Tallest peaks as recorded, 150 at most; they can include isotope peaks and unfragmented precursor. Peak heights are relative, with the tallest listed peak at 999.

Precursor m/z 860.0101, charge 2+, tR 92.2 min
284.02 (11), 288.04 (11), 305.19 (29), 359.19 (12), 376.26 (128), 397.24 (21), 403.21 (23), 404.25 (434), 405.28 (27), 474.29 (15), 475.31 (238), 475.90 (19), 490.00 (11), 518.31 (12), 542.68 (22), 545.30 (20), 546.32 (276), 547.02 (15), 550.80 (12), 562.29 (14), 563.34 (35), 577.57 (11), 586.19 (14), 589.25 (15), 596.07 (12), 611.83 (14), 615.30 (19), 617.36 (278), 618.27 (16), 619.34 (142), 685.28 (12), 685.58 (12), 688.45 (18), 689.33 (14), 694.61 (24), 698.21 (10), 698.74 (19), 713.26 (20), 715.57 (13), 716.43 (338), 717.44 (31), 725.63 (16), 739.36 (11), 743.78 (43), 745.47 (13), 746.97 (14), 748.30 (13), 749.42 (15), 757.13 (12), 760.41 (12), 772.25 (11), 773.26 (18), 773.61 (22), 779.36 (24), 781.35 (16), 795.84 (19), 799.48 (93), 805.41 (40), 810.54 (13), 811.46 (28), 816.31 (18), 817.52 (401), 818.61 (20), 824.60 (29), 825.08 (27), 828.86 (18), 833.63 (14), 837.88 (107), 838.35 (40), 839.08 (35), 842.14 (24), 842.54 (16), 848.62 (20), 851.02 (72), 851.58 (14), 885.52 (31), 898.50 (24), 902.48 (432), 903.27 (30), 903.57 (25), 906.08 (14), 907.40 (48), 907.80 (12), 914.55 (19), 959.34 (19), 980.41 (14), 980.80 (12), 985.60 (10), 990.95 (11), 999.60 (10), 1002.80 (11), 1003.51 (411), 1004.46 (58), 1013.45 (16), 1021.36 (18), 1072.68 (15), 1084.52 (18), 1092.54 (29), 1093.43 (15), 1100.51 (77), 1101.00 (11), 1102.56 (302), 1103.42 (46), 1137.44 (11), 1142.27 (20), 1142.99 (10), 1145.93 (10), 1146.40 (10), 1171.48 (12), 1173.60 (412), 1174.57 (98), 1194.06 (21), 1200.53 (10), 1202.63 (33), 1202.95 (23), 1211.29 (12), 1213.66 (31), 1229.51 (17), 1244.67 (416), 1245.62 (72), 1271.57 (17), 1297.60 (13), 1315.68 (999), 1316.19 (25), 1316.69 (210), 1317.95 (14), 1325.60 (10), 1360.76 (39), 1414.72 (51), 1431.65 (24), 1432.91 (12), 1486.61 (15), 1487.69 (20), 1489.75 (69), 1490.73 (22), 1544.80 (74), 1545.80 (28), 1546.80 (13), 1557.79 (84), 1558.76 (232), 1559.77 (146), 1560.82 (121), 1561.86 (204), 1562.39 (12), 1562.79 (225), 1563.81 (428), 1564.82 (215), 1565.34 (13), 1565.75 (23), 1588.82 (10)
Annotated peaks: y5 (619.34), y7 (805.41), y7++ (403.21), y8 (902.48), y9 (1003.51), y10 (1102.56), y11 (1173.60), y12 (1244.67), y13 (1315.68), b1 (404.25), b2 (475.31), b3 (546.32), b4 (617.36), b5 (716.43), b6 (817.52), b9 (1100.51), b10 (1213.66), b11 (1360.76), b12 (1431.65), b13 (1544.80), y8-NH3 (885.52), b6-H2O (799.48), b12-NH3 (1414.72), a1 (376.26), parent-H2O++ (851.02), b1 13C (405.28), b4 13C (618.27), b5 13C (717.44), b6 13C (818.61), y9 13C (1004.46), y10 13C (1103.42), y11 13C (1174.57), y12 13C (1245.62), b13 13C (1545.80)
Match: [+304.2071]-VAAAVTPGELFALR [99%]
PTMs: a TMTpro tag on the N-terminus
Formula: C73[13C]7H132N18[15N]2O21
Calculated monoisotopic mass: 1718.0051 Da
Error: +0.3 ppm
Bond coverage: 12 of 13
Source protein: Peptidase M14 domain-containing protein (KY5_2482, A0A291Q6T9)
Observed mass: 1718.006 Da

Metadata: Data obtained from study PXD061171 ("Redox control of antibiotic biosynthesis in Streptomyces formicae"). The sample analysed here came from Streptomyces formicae. Conditions of this sample: material: whole-cell biomass; medium: SFM agar; time: 5 days growth. Proteins were digested with trypsin. The measurements used Orbitrap Eclipse as the mass spectrometer and CID for fragmentation. MS2 resolution: low (0.5 m/z tolerance).